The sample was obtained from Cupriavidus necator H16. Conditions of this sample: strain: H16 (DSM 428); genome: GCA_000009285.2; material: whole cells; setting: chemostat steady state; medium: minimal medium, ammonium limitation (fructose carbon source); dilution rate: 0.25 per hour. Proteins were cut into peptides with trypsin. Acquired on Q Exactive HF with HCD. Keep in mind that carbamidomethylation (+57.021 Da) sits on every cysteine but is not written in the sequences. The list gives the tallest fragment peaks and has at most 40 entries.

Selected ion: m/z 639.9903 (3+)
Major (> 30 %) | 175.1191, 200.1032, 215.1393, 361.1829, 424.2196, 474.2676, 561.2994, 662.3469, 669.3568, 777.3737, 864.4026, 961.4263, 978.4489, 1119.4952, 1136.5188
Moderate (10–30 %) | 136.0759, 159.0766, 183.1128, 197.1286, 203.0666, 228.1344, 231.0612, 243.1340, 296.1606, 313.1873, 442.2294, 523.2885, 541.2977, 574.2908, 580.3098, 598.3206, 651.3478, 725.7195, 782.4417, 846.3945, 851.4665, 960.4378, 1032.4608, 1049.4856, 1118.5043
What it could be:
  EIAQVGAISANSDTSIGER, probability 99%
Molecular formula: C78H132N24O32; Calculated mass: 1916.9439 Da; Precursor mass error: +2.7 ppm; Backbone bonds with an ion: 15 of 18; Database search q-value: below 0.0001; Protein: Chaperonin GroEL (groEL, Q0KDR7); Order not shown by the fragments: E1-I2, A3-Q4, G17-E18
What each peak is: internal-SA at 159.0766, y1 at 175.1191, internal-AQ at 200.1032, internal-SD at 203.0666, a2 at 215.1393, internal-QV at 228.1344, b2 at 243.1340, b3-H2O at 296.1606, internal-IAQ at 313.1873, y3 at 361.1829, b4-H2O at 424.2196, b4 at 442.2294, y4 at 474.2676, b5-H2O at 523.2885, b5 at 541.2977, y5 at 561.2994, b6-H2O at 580.3098, b6 at 598.3206, b7-H2O at 651.3478, y6 at 662.3469, b7 at 669.3568, y7 at 777.3737, b8 at 782.4417, y8-H2O at 846.3945, b9-H2O at 851.4665, y8 at 864.4026, y9-H2O at 960.4378, y9-NH3 at 961.4263, y9 at 978.4489, y10-NH3 at 1032.4608, y10 at 1049.4856, y11-H2O at 1118.5043, y11-NH3 at 1119.4952, y11 at 1136.5188